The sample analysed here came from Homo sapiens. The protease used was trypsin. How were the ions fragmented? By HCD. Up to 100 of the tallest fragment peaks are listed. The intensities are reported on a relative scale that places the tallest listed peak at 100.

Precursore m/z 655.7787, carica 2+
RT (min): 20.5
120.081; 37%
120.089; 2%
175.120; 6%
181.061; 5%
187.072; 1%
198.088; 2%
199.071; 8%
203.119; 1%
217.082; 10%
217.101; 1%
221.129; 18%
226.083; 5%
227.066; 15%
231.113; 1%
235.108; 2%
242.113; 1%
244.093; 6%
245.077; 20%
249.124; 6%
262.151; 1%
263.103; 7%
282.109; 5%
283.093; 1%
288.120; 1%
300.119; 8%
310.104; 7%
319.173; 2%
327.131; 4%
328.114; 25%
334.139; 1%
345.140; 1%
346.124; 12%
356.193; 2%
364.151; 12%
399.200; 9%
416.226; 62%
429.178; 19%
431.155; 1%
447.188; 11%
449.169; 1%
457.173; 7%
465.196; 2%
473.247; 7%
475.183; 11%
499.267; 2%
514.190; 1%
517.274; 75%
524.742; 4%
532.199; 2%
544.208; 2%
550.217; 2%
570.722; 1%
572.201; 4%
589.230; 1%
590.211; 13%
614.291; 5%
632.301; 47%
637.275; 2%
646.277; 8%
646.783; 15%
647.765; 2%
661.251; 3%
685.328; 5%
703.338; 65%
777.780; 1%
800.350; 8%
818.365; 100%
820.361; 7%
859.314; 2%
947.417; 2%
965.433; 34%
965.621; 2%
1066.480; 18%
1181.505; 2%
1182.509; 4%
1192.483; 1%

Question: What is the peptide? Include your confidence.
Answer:
1. Q[+0.9840]DTFDADTPGSR (0.98)

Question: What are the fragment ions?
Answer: {"120.08": "immonium F", "175.12": "y1", "187.07": "internal DA", "217.08": "a2", "221.13": "internal TF-CO", "227.07": "b2-H2O", "231.11": "internal TF-H2O", "235.11": "internal FD-CO", "242.11": "internal PGS", "245.08": "b2", "249.12": "internal TF", "262.15": "y2", "263.10": "internal FD", "288.12": "internal ADT", "319.17": "y3", "328.11": "b3-H2O", "334.14": "internal FDA", "346.12": "b3", "364.15": "internal DTF", "399.20": "y4-NH3", "416.23": "y4", "449.17": "internal FDAD", "475.18": "b4-H2O", "499.27": "y5-H2O", "517.27": "y5", "524.74": "y10-H2O++", "590.21": "b5-H2O", "614.29": "y6-H2O", "632.30": "y6", "661.25": "b6-H2O", "685.33": "y7-H2O", "703.34": "y7", "800.35": "y8-H2O", "818.37": "y8", "947.42": "y9-H2O", "965.43": "y9", "1066.48": "y10", "1181.51": "y11"}